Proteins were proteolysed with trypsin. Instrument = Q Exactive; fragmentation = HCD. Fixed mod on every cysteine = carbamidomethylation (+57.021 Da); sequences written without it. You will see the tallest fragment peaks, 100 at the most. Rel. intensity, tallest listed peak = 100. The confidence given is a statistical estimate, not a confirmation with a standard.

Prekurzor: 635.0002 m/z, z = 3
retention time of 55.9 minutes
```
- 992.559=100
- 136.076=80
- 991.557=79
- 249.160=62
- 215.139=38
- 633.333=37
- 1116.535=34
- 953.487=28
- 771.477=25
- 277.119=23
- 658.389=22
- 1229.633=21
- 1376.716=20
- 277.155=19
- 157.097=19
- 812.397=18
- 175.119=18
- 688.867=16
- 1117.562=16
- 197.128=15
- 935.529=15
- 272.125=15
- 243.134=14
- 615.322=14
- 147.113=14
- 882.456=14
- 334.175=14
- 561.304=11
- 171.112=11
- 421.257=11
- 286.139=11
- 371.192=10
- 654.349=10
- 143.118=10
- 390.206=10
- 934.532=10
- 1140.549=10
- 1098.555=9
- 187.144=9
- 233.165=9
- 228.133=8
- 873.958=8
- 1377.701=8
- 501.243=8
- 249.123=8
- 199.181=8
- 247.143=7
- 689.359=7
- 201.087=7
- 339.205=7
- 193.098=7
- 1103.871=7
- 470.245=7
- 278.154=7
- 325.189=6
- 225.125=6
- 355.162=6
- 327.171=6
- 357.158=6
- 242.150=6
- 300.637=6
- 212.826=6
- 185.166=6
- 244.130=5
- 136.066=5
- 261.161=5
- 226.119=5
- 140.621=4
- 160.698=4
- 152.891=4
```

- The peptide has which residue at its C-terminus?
  Lysine (K).

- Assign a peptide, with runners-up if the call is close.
  GVEAAVFLYALDKDTYK
Confidence: 99%

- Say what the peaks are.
  147.113 (y1), 654.349 (y5), 882.456 (y7), 953.487 (y8), 1229.633 (y10), 615.322 (y10++), 1376.716 (y11), 688.867 (y11++), 873.958 (y15++), 157.097 (b2), 286.139 (b3), 1098.555 (y9-H2O), 242.150 (int AAV), 272.125 (int EAA), 371.192 (int VEAA), 136.076 (imm. Y)

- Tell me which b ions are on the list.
  b2 and b3.

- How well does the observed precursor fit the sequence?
  Using the theoretical m/z of 634.9998, one obtains an error of +0.7 ppm.

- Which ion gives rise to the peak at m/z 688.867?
  At m/z 688.867: y11++, corresponding to the last 11 residues (FLYALDKDTYK), charge 2+.

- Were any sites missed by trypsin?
  1; cleavage was missed after K13.